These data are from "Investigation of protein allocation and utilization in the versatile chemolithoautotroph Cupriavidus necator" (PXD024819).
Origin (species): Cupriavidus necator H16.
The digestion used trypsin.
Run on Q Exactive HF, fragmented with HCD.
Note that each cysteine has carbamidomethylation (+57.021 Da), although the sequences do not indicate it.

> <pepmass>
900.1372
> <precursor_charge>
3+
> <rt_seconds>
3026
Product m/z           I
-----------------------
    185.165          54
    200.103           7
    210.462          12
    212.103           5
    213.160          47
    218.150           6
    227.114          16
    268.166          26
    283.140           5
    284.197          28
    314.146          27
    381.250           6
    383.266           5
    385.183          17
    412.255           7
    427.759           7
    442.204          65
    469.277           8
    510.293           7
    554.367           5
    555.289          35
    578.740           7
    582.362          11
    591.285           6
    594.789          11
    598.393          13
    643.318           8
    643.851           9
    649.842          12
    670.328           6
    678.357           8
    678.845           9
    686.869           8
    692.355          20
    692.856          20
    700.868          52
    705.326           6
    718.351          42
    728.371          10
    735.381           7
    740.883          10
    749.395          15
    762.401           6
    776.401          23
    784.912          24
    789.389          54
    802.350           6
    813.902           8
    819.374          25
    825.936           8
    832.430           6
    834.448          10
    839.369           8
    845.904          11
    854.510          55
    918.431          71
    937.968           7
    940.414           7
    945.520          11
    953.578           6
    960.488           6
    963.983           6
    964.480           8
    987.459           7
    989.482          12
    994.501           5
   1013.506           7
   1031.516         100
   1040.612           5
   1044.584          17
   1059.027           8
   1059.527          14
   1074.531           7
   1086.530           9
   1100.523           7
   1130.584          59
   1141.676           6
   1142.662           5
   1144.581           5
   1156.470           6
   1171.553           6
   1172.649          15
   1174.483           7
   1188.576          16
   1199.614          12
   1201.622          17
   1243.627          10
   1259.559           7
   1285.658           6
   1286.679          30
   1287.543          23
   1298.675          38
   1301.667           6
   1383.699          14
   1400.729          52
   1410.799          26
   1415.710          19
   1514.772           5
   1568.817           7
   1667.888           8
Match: VIAQGLPHEVQNNPAVIEAYLGASAH - 99%
Modified residues: none; Formula: C120H188N34O37; Error: +0.9 ppm; Intensity explained: 70%; Bond coverage: 21 of 25; From protein: ABC transporter ATP-binding protein (livG2, Q0K7B9); Position in protein: 233-258; Observed mass: 2697.390 Da; Order taken from the database: V1-I2, P7-E9, A25-H26
Matched peaks: 185.165 (a2); 200.103 (internal AQ); 212.103 (internal NP); 213.160 (b2); 227.114 (y2); 268.166 (internal GLP); 283.140 (internal NPA); 284.197 (b3); 314.146 (y3); 381.250 (internal PAVI); 385.183 (y4); 412.255 (b4); 442.204 (y5); 469.277 (b5); 510.293 (internal PAVIE); 554.367 (a6); 555.289 (y6); 582.362 (b6); 591.285 (internal PHEVQ); 643.851 (b12++); 649.842 (y13++); 692.355 (b13-NH3++); 692.856 (b13-NH3++ M+1); 700.868 (b13++); 718.351 (y7); 740.883 (b14-NH3++); 749.395 (b14++); 776.401 (b15-NH3++); 784.912 (b15++); 789.389 (y8); 825.936 (b16-NH3++); 834.448 (b16++); 918.431 (y9); 945.520 (b9); 1013.506 (y10-H2O); 1031.516 (y10); 1044.584 (b10); 1059.027 (y20++); 1059.527 (y20++ M+1); 1130.584 (y11); 1172.649 (b11); 1201.622 (y12); 1243.627 (y24++); 1286.679 (b12); 1298.675 (y13); 1383.699 (b13-NH3); 1400.729 (b13); 1568.817 (b15); 1667.888 (b16)